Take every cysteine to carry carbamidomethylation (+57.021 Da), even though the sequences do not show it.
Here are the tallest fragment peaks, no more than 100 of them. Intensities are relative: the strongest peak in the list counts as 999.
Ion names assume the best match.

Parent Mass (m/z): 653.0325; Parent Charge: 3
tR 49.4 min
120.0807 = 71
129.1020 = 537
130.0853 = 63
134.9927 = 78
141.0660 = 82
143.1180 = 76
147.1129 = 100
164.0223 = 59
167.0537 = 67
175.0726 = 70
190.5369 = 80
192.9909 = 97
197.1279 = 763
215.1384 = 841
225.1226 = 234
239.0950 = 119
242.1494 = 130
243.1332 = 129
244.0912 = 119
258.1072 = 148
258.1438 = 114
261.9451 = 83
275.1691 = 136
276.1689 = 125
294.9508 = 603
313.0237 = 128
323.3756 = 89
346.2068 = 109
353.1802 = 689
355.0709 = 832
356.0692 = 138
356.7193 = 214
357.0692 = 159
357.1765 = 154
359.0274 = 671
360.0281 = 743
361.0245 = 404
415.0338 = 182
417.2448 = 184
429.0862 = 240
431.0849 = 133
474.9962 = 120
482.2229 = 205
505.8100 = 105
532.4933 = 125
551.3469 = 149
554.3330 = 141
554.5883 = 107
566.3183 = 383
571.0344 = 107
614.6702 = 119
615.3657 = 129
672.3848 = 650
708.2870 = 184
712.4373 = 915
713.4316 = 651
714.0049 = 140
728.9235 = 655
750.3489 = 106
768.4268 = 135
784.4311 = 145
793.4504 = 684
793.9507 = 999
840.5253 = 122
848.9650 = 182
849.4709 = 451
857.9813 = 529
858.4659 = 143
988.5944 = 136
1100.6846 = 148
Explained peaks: {"y(1) +K": 147.1129, "y(2) +Q": 275.1691, "y(3) +A": 346.2068, "y(4) +A": 417.2448, "y(7) +PVV": 712.4373, "y(7)++": 356.7193, "y(8) +K": 840.5253, "y(10) +LF": 1100.6846, "y(11)++ +E": 615.3657, "y(12)++ +N": 672.3848, "y(13)++ +L": 728.9235, "y(14)++ +E": 793.4504, "b(2) +EL": 243.1332, "y(1)-H2O": 129.1020, "y(1)-NH3": 130.0853, "y(2)-NH3": 258.1438, "y(14)-H2O++": 784.4311, "y(15)-NH3++": 848.9650, "b(2)-H2O": 225.1226, "b(3)-H2O": 353.1802, "b(4)-H2O": 482.2229, "a(2)": 215.1384, "internal-VAA": 242.1494, "internal-ELN": 357.1765, "Imm-F": 120.0807, "y(14)++ iso1": 793.9507, "y(15)-NH3++ iso1": 849.4709}
Candidates: {"ELQELNELFKPVVAAQK with an M+1 precursor": "90%"}
PTMs: none; Theoretical neutral mass: 1955.0728 Da; Bond coverage: 12 of 16; From protein: Zinc finger CCCH domain-containing protein 15 (ZC3H15, Q8WU90); Protein positions: 77-93; Organism: Homo sapiens; Stretches of unproven order: E1-L2, L8-F9, P11-V13

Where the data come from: Organism(s): Homo sapiens. For digestion, trypsin was used. The data were collected using HCD fragmentation.